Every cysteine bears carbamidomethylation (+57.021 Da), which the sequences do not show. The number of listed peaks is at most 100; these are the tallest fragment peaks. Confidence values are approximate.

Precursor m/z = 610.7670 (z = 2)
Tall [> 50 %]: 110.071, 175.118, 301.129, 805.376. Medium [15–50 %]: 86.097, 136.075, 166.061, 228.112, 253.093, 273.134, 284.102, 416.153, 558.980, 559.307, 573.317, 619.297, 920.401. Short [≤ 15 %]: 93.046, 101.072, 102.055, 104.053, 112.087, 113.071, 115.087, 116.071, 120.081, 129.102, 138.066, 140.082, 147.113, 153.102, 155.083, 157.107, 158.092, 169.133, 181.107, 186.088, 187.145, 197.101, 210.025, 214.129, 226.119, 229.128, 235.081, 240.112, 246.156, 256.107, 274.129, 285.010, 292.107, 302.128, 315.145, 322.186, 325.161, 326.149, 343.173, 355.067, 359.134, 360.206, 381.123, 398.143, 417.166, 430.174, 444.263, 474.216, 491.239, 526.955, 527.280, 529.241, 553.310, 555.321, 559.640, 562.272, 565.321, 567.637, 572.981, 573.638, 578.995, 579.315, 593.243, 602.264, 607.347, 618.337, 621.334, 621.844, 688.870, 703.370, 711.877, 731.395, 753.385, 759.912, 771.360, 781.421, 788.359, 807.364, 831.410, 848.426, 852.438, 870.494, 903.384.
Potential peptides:
- YHDWGAMNAR | confident, 99%
Formula: C53H73N17O15S
Calculated mass: 1219.5193 Da
Neutral mass: 1219.519 Da
What each peak is: 104.05 (immonium M); 110.07 (immonium H); 112.09 (immonium R-NH3); 136.08 (immonium Y); 157.11 (y(1)-H2O); 158.09 (y(1)-NH3); 175.12 (y(1)); 186.09 (internal-NA); 229.13 (y(2)-NH3); 246.16 (y(2)); 253.09 (internal-HD); 273.13 (a(2)); 301.13 (b(2)); 315.15 (internal-WGA); 343.17 (y(3)-NH3); 359.13 (internal-DWG); 398.14 (b(3)-H2O); 416.15 (b(3)); 430.17 (internal-DWGA); 474.22 (y(4)-NH3); 491.24 (y(4)); 529.24 (y(9)²⁺); 562.27 (y(5)); 619.30 (y(6)); 788.36 (y(7)-NH3); 805.38 (y(7)); 903.38 (y(8)-NH3); 920.40 (y(8))

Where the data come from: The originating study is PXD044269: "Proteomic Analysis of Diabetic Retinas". The sample material stems from Mus musculus. Sample conditions: strain: C57BL/6J; material: retina; extract: global proteome (no glycan enrichment). Proteins were digested with trypsin. Precursors were fragmented using HCD; instrument: LTQ Orbitrap Velos.